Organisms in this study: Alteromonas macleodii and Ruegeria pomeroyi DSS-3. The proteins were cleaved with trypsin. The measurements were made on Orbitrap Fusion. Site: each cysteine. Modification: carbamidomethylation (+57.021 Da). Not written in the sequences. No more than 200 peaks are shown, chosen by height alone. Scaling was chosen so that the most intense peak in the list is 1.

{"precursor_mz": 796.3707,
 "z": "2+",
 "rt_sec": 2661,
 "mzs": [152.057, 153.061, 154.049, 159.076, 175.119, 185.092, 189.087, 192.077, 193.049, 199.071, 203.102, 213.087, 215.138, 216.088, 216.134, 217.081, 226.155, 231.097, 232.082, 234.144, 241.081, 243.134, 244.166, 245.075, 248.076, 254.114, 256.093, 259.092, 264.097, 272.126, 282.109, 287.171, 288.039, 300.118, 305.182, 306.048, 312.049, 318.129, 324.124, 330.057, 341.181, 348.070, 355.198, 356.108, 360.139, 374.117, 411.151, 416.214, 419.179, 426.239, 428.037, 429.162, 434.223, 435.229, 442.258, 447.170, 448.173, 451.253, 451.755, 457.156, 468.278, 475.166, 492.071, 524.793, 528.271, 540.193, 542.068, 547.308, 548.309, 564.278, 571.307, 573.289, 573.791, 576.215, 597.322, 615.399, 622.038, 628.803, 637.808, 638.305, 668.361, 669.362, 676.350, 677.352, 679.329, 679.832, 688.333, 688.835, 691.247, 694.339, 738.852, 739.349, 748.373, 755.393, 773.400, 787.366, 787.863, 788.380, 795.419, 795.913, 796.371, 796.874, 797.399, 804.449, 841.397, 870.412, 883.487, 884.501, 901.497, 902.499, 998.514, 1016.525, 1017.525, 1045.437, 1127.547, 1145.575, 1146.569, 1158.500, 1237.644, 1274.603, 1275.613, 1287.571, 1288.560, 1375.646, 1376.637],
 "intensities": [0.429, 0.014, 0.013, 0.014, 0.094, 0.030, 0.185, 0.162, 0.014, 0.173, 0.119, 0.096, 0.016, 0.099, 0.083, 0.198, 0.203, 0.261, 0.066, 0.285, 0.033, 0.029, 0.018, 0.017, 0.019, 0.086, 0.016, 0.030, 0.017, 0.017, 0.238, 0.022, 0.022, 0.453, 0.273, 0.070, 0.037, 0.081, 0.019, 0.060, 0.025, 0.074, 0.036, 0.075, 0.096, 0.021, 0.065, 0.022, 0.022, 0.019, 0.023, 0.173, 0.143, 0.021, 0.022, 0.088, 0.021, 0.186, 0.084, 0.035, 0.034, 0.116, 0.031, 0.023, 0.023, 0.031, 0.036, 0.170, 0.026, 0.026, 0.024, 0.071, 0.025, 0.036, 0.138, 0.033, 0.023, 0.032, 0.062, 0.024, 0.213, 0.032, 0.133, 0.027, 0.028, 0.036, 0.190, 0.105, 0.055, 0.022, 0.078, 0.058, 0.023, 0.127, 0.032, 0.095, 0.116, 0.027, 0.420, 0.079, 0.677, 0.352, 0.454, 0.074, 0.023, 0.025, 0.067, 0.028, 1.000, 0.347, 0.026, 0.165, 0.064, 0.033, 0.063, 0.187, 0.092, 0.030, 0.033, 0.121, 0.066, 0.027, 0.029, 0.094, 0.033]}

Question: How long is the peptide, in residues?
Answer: It contains 14 residues.

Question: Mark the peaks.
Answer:
ion	m/z
y2+ +SK	234.14
y3+ +A	305.18
y4+ +E	434.22
y5+ +L	547.31
y6+ +E	676.35
y7+ +K	804.45
y8+ +P	901.50
y8++	451.25
y9+ +D	1016.53
y10+ +E	1145.58
y10++	573.29
y11+ +E	1274.60
y11++	637.81
y12+ +T	1375.65
y12++	688.33
y13++ +T	738.85
b2+ +DT	217.08
b3+ +T	318.13
b4+ +E	447.17
b5+ +E	576.22
b6+ +D	691.25
b9+ +PKE	1045.44
b10+ +L	1158.50
b11+ +E	1287.57
y2-H2O+	216.13
y3-H2O+	287.17
y4-H2O+	416.21
y8-H2O+	883.49
y9-H2O+	998.51
y10-H2O+	1127.55
y10-H2O++	564.28
y11-H2O++	628.80
y12-H2O++	679.33
b2-H2O+	199.07
b3-H2O+	300.12
b4-H2O+	429.16
a2+	189.09
a4+	419.18
prec-H2O++	787.37
prec-NH3++	787.86
prec++	796.37
AS internal	159.08
DP-CO internal	185.09
TT internal	203.10
DP internal	213.09
EL-CO internal	215.14
PK internal	226.16
TE internal	231.10
EE-H2O internal	241.08
EL internal	243.13
ED internal	245.08
EE internal	259.09
DPK internal	341.18
PKE internal	355.20
EED-H2O internal	356.11
TEE internal	360.14
EED internal	374.12
PKEL internal	468.28
TEED internal	475.17
PKELE internal	597.32
PKELEA internal	668.36
y4+ 13C	435.23
b4+ 13C	448.17
y8++ 13C	451.76
y5+ 13C	548.31
y10++ 13C	573.79
y11++ 13C	638.31
PKELEA internal 13C	669.36
y6+ 13C	677.35
y12-H2O++ 13C	679.83
y12++ 13C	688.84
y13++ 13C	739.35
prec++ 13C	796.87
y8+ 13C	902.50
y9+ 13C	1017.53
y10+ 13C	1146.57
y11+ 13C	1275.61
y12+ 13C	1376.64

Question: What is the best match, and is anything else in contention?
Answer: DTTEEDPKELEASK (confidence 0.99)

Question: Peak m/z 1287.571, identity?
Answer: That's b11+ at m/z 1287.571, in other words the first 11 residues (DTTEEDPKELE), charge 1+.

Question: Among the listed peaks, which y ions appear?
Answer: y2, y3, y4, y5, y6, y7, y8, y9, y10, y11, y12 and y13.

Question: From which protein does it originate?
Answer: Succinate--CoA ligase [ADP-forming] subunit beta (sucC, Q5LXC4, Ruegeria pomeroyi), residues 244 to 257.

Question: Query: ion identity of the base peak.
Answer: m/z: 901.497 | Ion: y8+ | Description: the last 8 residues (PKELEASK), charge 1+